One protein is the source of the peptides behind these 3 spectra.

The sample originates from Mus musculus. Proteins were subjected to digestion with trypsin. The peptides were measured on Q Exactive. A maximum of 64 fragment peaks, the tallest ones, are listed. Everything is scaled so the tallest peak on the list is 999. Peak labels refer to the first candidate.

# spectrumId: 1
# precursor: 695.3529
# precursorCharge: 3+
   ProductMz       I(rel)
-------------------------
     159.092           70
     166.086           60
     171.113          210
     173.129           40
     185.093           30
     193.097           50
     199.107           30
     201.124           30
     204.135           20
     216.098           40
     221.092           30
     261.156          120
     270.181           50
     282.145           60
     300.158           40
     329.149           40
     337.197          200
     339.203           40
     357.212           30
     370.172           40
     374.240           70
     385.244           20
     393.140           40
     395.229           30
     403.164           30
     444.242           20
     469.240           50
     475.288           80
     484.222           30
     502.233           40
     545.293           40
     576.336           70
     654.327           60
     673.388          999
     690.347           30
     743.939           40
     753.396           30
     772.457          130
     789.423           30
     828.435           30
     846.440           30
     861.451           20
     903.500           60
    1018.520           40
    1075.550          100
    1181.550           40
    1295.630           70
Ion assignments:
  673.388 y7
  171.113 b2
  337.197 y7²⁺
  772.457 y8
  261.156 y3
  1075.550 y11
  475.288 y5
  374.240 y4
  576.336 y6
  1295.630 y13
  282.145 internal PTT-H2O
  903.500 y9
  193.097 internal GY-CO
  270.181 b3
  173.129 internal TV-CO
  300.158 internal PTT
  339.203 b4-H2O
  393.140 internal GYGD
  1018.520 y10
  1181.550 b12
  199.107 internal PT
  201.124 internal TV
  221.092 internal GY
  357.212 b4
  403.164 internal GDMV
  690.347 b7
  789.423 b8
  828.435 b9-H2O
  846.440 b9
  204.135 y2
Plausible peptides:
- AVVSMTTVGYGDMVPTTIGGK: 0.99

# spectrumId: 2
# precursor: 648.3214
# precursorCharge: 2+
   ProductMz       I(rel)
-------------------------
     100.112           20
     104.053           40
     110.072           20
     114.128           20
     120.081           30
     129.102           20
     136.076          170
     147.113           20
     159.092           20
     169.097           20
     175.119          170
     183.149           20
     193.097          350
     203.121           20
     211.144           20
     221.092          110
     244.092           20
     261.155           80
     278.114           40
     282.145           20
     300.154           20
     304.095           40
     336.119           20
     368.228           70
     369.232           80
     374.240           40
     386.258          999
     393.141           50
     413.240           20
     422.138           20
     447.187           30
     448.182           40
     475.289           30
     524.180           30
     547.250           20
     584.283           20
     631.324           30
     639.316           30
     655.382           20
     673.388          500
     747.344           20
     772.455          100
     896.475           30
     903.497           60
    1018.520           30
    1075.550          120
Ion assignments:
  673.388 y7
  193.097 a2
  136.076 Y immonium
  1075.550 y11
  221.092 b2
  772.455 y8
  261.155 y3
  903.497 y9
  393.141 b4
  104.053 M immonium
  278.114 b3
  304.095 internal GDM
  374.240 y4
  475.289 y5
  524.180 b5
  639.316 parent-H2O²⁺
  1018.520 y10
  129.102 y1-H2O
  147.113 y1
  282.145 internal PTT-H2O
  300.154 internal PTT
  336.119 internal YGD
  413.240 internal PTTI
  655.382 y7-H2O
Plausible peptides:
- GYGDMVPTTIGGK: 0.99

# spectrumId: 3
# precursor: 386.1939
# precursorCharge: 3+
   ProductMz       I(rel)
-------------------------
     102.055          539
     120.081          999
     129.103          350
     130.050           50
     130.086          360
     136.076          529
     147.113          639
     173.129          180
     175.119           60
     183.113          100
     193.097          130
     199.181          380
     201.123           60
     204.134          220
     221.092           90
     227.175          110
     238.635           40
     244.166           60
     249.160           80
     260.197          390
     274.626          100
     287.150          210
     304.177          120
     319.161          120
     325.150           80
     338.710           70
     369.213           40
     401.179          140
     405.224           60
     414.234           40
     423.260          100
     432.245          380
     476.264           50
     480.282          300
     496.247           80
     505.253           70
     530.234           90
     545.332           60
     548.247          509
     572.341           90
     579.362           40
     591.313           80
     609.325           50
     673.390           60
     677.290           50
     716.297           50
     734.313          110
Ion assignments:
  120.081 F immonium
  147.113 y1
  102.055 E immonium
  136.076 Y immonium
  548.247 b4
  260.197 y2
  130.086 y1-NH3
  129.103 y1-H2O
  480.282 y4
  287.150 b2-NH3
  401.179 internal RED
  193.097 internal GY-CO
  304.177 b2
  734.313 b6
  274.626 b4²⁺
  423.260 y3
  221.092 internal GY
  530.234 b4-H2O
  496.247 y8-H2O²⁺
  591.313 y5-H2O
  505.253 y8²⁺
  405.224 a3
  609.325 y5
  677.290 b5
  716.297 b6-H2O
Plausible peptides:
- FREDEGYIK: 0.99

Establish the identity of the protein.
Potassium voltage-gated channel subfamily A member 2 (Kcna2, P63141).

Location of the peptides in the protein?
FREDEGYIK (126-134), AVVSMTTVGYGDMVPTTIGGK (368-388), GYGDMVPTTIGGK (376-388).

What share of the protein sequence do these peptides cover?
6%, that is 30 of 499 residues.